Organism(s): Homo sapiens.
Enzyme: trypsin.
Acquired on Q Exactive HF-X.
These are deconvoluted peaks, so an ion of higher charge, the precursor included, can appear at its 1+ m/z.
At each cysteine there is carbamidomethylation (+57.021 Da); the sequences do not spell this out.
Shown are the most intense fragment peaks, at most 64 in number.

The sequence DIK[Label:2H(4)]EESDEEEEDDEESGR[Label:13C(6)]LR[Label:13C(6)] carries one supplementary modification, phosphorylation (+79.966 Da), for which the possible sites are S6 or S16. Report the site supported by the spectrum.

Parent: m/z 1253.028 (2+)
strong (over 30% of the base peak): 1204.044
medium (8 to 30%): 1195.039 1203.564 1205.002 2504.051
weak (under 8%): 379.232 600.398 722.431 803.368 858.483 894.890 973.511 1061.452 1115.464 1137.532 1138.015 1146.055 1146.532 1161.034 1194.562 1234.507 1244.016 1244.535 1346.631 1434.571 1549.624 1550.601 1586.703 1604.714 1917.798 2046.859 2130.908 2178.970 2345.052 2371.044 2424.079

y7+ at 858.483, y8+ at 973.511 and y13+ at 1604.714 can be explained by S6 but not by S16. It sits on S6: DIK[Label:2H(4)]EES[Phospho]DEEEEDDEESGR[Label:13C(6)]LR[Label:13C(6)].

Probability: 0.99
Fragment annotation: 600.40 y5+, 858.48 y7+, 973.51 y8+, 1346.63 y11+, 1604.71 y13+, 1586.70 y13-H2O+, 894.89 y15-H3PO4++, 1917.80 y16-H3PO4+, 2046.86 y17-H3PO4+, 2178.97 y18-H3PO4+, 1146.53 y19-H3PO4++, 803.37 b7-H3PO4+, 1061.45 b9-H3PO4+, 1434.57 b12-H3PO4+, 1204.04 precursor-H3PO4++, 1244.02 precursor-H2O++